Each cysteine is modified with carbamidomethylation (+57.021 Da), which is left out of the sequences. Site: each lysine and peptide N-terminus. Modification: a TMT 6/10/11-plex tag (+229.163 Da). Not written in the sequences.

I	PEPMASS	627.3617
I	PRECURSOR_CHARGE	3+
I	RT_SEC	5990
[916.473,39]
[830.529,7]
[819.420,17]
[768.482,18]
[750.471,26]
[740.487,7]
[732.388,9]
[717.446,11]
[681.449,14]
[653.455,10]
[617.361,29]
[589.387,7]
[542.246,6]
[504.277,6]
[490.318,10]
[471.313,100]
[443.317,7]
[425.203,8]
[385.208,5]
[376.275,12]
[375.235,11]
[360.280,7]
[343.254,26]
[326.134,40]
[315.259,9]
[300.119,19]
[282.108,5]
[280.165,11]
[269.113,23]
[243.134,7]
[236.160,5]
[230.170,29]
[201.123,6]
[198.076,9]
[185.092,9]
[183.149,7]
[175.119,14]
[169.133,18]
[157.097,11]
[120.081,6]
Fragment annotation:
| m/z | ion |
|---|---|
| 175.12 | y1 +R |
| 375.24 | y3 +IS |
| 504.28 | y4 +E |
| 617.36 | y5 +I |
| 732.39 | y6 +D |
| 819.42 | y7 +S |
| 916.47 | y8 +P |
| 343.25 | b1 +L |
| 471.31 | b2 +Q |
| 681.45 | b4 +PL |
| 768.48 | b5 +S |
| 750.47 | b5-H2O |
| 315.26 | a1 |
| 443.32 | a2 |
| 653.46 | a4 |
| 740.49 | a5 |
| 157.10 | int. SP-CO |
| 185.09 | int. SP |
| 201.12 | int. LS |
| 243.13 | int. IE |
| 282.11 | int. PSD-H2O |
| 300.12 | int. PSD |
| 542.25 | int. PSDIE |
| 230.17 | cleaved tag |
Top hit: LQPLSPVPSDIEISR
Posterior probability: 99%
Mods: only the fixed ones | Chemical formula: C81[13C]4H143N20[15N]O26 | Calculated monoisotopic mass: 1879.0618 Da | Precursor mass error: +0.8 ppm | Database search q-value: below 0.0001 | Species: Homo sapiens | Residues the ladder does not order: P3-L4, P6-V7, I13-S14

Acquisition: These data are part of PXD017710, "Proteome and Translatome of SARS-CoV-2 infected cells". The sample material stems from Homo sapiens. Experimental condition: run type: fraction series; material: cells; fraction: 4. The digest was prepared with trypsin. The peptide ions were fragmented by HCD; the mass spectrometer was Q Exactive HF.